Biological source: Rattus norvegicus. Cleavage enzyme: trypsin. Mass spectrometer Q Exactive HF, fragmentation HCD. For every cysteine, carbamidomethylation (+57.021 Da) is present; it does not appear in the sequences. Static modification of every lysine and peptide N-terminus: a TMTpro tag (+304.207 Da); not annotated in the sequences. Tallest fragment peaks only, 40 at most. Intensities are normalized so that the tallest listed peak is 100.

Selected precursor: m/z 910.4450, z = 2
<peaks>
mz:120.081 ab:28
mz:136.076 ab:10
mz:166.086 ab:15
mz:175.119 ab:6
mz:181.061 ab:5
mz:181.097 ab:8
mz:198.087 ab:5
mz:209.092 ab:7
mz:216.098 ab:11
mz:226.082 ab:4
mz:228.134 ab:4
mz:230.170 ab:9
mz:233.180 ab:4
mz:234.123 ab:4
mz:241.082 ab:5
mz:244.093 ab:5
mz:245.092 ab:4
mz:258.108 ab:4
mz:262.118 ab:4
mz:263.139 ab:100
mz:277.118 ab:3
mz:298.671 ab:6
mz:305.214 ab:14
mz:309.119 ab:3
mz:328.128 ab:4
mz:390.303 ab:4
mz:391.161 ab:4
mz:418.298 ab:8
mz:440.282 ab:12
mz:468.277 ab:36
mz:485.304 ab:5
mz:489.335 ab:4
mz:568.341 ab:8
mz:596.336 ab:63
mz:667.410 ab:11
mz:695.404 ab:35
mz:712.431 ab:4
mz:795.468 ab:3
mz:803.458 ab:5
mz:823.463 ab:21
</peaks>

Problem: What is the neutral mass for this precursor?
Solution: 1818.875 Da, calculated as (m/z − 1.00728) × 2.

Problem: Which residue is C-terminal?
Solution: F (phenylalanine).

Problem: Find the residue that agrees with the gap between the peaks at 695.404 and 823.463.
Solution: The distance between the peaks is 128.059, which fits the residue mass of glutamine (Q), 128.059.

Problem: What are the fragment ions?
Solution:
y1: 166.086
y2: 263.139
b1: 468.277
b2: 596.336
b3: 695.404
b4: 823.463
a1: 440.282
a2: 568.341
a3: 667.410
a4: 795.468
int QS-H2O: 198.087
int QS: 216.098
int EN-H2O: 226.082
int QV: 228.134
int NF-CO: 234.123
int EN: 244.093
int QE: 258.108
int NF: 262.118
int FE: 277.118
int ENF: 391.161
imm. F: 120.081
imm. Y: 136.076
whole tag: 305.214

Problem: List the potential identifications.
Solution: YQVQSQENFEPF
Conf.: 99%

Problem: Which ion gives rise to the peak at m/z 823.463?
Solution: m/z 823.463 represents b4, namely the first 4 residues (YQVQ), charge 1+.

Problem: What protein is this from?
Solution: Fatty acid-binding protein, liver (Fabp1, P02692), residues 7 to 18.

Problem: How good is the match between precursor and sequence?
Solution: Since the calculated m/z is 910.4447, the error works out to +0.3 ppm.

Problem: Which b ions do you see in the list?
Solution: b1, b2, b3 and b4.